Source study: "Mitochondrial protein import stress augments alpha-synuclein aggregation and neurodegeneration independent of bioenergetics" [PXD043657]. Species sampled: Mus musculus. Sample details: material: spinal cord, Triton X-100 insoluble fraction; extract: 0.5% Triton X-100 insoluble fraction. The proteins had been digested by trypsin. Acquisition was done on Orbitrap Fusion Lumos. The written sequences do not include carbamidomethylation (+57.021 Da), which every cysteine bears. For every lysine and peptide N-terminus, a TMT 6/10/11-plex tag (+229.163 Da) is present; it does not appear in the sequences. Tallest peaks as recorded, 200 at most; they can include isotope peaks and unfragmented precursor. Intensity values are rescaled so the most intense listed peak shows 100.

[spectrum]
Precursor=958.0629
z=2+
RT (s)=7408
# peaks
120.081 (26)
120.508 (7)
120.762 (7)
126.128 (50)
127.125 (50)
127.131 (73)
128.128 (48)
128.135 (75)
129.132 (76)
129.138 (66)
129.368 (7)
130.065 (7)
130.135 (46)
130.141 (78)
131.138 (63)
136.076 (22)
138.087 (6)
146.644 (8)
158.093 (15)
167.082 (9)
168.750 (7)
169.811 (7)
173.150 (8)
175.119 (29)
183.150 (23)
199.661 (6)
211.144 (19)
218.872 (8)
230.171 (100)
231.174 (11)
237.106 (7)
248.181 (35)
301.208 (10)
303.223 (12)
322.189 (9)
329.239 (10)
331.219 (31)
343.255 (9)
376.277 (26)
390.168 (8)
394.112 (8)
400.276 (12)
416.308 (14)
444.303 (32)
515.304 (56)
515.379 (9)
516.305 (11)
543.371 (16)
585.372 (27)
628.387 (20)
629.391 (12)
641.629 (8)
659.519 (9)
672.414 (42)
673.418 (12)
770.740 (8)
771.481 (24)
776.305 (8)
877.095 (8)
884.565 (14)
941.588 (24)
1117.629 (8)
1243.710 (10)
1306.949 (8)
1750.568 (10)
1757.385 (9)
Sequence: TLVEVLGPYEPLLSR
Reliability: 99%
PTMs: only the fixed ones
Molecular formula: C86[13C]4H148N19[15N]O25
Calculated mass: 1914.1029 Da
Mass error: +4.4 ppm
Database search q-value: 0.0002
Measured neutral mass: 1914.111 Da
Labelled peaks:
mz,ion
175.119,y1
585.372,y5
1243.710,y11
331.219,b1
444.303,b2
543.371,b3
672.414,b4
771.481,b5
884.565,b6
941.588,b7
158.093,y1-17
303.223,a1
416.308,a2
515.379,a3
390.168,PYE internal
136.076,Y immonium
230.171,cleaved tag
126.128,reporter ion
127.125,reporter ion
127.131,reporter ion
128.128,reporter ion
128.135,reporter ion
129.132,reporter ion
129.138,reporter ion
130.135,reporter ion
130.141,reporter ion
131.138,reporter ion
231.174,cleaved tag 13C
673.418,b4 13C